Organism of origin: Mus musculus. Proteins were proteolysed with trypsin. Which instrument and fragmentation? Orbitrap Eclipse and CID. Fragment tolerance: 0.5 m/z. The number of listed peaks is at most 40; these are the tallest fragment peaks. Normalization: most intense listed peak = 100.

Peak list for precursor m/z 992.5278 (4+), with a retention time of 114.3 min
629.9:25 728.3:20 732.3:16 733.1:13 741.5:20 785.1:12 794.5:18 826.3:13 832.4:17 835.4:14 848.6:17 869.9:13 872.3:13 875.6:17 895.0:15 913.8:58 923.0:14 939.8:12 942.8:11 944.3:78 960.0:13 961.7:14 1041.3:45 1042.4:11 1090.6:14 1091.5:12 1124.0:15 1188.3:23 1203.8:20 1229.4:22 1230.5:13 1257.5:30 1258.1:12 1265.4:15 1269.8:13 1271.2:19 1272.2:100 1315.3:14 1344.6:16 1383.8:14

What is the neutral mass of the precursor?
Neutral mass = 4 × (m/z − 1.00728) = 3966.082 Da.

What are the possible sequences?
(+304.21)-TLESLIELHNK(+304.21)PPIWNEDSGSYTLNFQGR
Confidence: very strong

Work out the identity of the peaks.
y16++ or b11++ 944.3 | b18+++ 913.8 | y18++ or b13++ 1041.3 | y19++ 1257.5 | y28+++ 1188.3 | y11 1229.4 | b8 1203.8 | y14++ or b15+++ 794.5 | b5 848.6 | b14+++ 732.3 | y12 1344.6 | y7 835.4 | b6 961.7 | b7 1090.6 | y22+++ 960.0 | y11 13C 1230.5 | b7 13C 1091.5 | b19+++ 942.8

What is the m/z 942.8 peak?
m/z 942.8, ion b19+++, the first 19 residues (TLESLIELHNKPPIWNEDS), charge 3+.

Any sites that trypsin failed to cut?
Missed sites: 0.